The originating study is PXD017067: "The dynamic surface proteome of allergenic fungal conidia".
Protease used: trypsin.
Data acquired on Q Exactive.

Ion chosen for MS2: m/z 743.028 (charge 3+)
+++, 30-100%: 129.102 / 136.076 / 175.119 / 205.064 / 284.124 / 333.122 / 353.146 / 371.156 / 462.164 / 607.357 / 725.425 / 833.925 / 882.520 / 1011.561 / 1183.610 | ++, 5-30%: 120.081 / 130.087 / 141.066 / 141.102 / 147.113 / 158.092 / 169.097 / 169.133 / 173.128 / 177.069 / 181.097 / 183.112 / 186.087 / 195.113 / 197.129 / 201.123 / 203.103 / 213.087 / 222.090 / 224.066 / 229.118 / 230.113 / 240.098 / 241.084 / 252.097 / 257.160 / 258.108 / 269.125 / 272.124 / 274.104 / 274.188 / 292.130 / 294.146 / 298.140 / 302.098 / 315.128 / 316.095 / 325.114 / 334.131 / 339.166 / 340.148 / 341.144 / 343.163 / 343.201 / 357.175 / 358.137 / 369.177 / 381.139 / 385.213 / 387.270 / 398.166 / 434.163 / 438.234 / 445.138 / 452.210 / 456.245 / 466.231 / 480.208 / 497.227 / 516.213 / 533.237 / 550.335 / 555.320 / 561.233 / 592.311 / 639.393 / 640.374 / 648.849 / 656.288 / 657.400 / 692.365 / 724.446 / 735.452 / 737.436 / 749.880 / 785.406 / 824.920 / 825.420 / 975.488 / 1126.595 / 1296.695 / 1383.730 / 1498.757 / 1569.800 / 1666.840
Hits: {"M(ox)GQEVPADSIGDEFKGYIVR": "99%"}
Mods: oxidation on M1
Intensity explained: 71%
Neutral mass: 2226.062 Da
Peak labels: y_10 (1183.610) | internal PAD (284.124) | y_5 (607.357) | y_15^2 (833.925) | b_3 (333.122) | internal PADS (371.156) | b_4 (462.164) | y_8 (1011.561) | y_1 (175.119) | Y immonium (136.076) | y_7 (882.520) | b_2 (205.064) | internal PA (169.097) | y_6 (735.452) | b_3-CH4SO (269.125) | internal QE (258.108) | internal PA-CO (141.102) | b_3-NH3 (316.095) | y_12^2 (692.365) | F immonium (120.081) | y_9 (1126.595) | internal SI (201.123) | y_11 (1296.695) | y_12 (1383.730) | y_13^2 (749.880) | b_4-CH4SO (398.166) | internal GQE (315.128) | internal GQ (186.087) | b_2-CH4SO (141.066) | a_2 (177.069) | y_3 (387.270) | y_10^2 (592.311) | y_14^2 (785.406) | y_2 (274.188) | internal VP-CO (169.133) | internal QEV (357.175) | b_4-NH3 (445.138) | y_13 (1498.757) | internal SI-CO (173.128) | y_1-NH3 (158.092) | internal QE-H2O (240.098) | b_5 (561.233) | y_15-NH3^2 (825.420) | y_4 (550.335) | y_15 (1666.840) | internal GDE (302.098) | internal SI-H2O (183.112) | internal QEV-H2O (339.166) | internal VP (197.129) | internal ADS (274.104) | y_14 (1569.800) | y_15-H2O^2 (824.920) | a_5 (533.237) | internal EV (229.118) | y_2-NH3 (257.160) | y_11^2 (648.849) | internal QE-CO (230.113)